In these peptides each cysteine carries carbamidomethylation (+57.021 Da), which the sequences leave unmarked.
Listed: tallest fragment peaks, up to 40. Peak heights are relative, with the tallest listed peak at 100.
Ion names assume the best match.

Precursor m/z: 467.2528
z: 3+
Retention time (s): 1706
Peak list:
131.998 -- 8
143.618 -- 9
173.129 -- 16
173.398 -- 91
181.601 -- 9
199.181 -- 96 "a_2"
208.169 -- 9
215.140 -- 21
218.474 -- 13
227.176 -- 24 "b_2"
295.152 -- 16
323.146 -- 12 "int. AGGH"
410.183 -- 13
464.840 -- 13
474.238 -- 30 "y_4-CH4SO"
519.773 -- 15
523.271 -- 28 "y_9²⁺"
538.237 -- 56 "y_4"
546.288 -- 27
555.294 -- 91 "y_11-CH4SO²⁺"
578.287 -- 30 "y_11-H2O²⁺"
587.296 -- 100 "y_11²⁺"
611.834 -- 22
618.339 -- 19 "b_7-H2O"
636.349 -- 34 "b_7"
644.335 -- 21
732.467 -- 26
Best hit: LIAGGHSLLPM(ox)M(ox)K (confidence 90%)
Mods: oxidation on M11 and oxidation on M12
Theoretical neutral mass: 1398.7363 Da
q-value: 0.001

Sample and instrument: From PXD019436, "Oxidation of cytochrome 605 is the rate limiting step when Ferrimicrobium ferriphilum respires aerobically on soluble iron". The analysed material came from Ferrimicrobium acidiphilum DSM 19497. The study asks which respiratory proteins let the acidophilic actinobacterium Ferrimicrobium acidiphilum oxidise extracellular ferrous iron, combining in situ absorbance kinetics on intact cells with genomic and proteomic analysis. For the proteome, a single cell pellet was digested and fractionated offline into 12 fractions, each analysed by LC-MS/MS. Sample details: run type: fraction series; strain: DSM 19497; material: cells; fraction: basic reverse phase fraction 03. Digestion of the proteins employed trypsin. Data were collected with HCD fragmentation on Orbitrap Fusion.